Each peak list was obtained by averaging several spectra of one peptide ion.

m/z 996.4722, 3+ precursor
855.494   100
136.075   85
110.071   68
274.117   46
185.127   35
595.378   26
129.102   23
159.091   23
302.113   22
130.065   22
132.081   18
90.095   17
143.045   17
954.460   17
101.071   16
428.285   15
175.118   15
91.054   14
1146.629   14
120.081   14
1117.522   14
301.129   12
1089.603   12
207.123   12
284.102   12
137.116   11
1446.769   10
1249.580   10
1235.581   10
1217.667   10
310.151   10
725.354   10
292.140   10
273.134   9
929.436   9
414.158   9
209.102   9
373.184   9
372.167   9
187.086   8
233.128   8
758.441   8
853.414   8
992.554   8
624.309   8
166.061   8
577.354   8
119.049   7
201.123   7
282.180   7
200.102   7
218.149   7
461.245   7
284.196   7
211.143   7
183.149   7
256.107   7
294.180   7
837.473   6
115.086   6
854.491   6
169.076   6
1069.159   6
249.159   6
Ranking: {"DWSGSYETAHYMLGTAAGPHPYPTIVR(+10.01)": "90%"}
Modified residues: a heavy SILAC label on R27
Calculated monoisotopic mass: 2986.3947 Da
Source protein: Tryptophan synthase beta chain (trpB, P0A879)
Position in protein: 176-202
Protein's organism: Escherichia coli
Stretches of unproven order: D1-W2, S3-L13, G14-A16, P23-I25
Fragment matches:
855.494   100 [y7]
136.075   85 [Imm-Y]
110.071   68 [Imm-H]
274.117   46 [a2]
185.127   35 [y1]
595.378   26 [y5]
129.102   23 [n/a]
159.091   23 [Imm-W]
302.113   22 [b2]
130.065   22 [n/a]
132.081   18 [n/a]
90.095   17 [n/a]
143.045   17 [n/a]
954.460   17 [n/a]
101.071   16 [n/a]
428.285   15 [n/a]
175.118   15 [n/a]
91.054   14 [n/a]
1146.629   14 [y10]
120.081   14 [n/a]
1117.522   14 [n/a]
301.129   12 [internal-HY]
1089.603   12 [y9]
207.123   12 [n/a]
284.102   12 [b2-H2O]
137.116   11 [n/a]
1446.769   10 [y14]
1249.580   10 [n/a]
1235.581   10 [n/a]
1217.667   10 [y11]
310.151   10 [internal-TAH]
725.354   10 [n/a]
292.140   10 [internal-GPH]
273.134   9 [internal-HY-CO]
929.436   9 [n/a]
414.158   9 [n/a]
209.102   9 [internal-AH]
373.184   9 [n/a]
372.167   9 [internal-AHY]
187.086   8 [n/a]
233.128   8 [n/a]
758.441   8 [y6]
853.414   8 [n/a]
992.554   8 [y8]
624.309   8 [n/a]
166.061   8 [n/a]
577.354   8 [n/a]
119.049   7 [n/a]
201.123   7 [n/a]
282.180   7 [n/a]
200.102   7 [internal-AAG]
218.149   7 [n/a]
461.245   7 [n/a]
284.196   7 [y2]
211.143   7 [n/a]
183.149   7 [n/a]
256.107   7 [n/a]
294.180   7 [n/a]
837.473   6 [n/a]
115.086   6 [n/a]
854.491   6 [n/a]
169.076   6 [n/a]
1069.159   6 [n/a]
249.159   6 [n/a]

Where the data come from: Species of origin: Escherichia coli. How were the ions fragmented? By HCD.